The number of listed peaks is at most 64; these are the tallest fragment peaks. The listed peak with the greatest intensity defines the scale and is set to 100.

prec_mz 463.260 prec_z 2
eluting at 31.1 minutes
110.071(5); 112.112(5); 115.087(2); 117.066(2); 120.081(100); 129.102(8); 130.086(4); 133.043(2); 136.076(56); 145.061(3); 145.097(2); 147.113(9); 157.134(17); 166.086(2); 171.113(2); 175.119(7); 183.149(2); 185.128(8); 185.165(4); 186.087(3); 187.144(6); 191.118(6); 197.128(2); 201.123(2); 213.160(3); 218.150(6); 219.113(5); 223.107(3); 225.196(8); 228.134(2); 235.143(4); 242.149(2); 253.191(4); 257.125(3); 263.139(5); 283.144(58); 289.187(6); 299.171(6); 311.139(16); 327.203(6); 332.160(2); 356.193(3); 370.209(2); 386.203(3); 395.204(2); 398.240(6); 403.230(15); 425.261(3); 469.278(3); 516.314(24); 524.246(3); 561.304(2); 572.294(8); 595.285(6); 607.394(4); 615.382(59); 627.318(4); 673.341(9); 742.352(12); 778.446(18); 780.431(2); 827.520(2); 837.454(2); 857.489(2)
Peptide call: FYVINAAK, probability 99%
Mods: none
Chemical formula: C45H68N10O11
Calculated monoisotopic mass: 924.5069 Da
Intensity explained: 73%
Bonds covered: 7 of 7
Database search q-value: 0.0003
Stretches of unproven order: none
Explained peaks:
- imm F, 120.081
- y1-H2O+, 129.102
- y1-NH3+, 130.086
- imm Y, 136.076
- y1+, 147.113
- internal VI-CO, 185.165
- internal NA, 186.087
- y2-NH3+, 201.123
- internal VI, 213.160
- y2+, 218.150
- internal IN, 228.134
- internal YV-CO, 235.143
- internal NAA, 257.125
- internal YV, 263.139
- a2+, 283.144
- y3+, 289.187
- internal INA, 299.171
- b2+, 311.139
- internal VIN, 327.203
- internal INAA, 370.209
- y4-NH3+, 386.203
- internal VINA, 398.240
- y4+, 403.230
- y5+, 516.314
- y6+, 615.382
- y7+, 778.446

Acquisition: Digestion was done with trypsin. Setup: Orbitrap Exploris 480, HCD.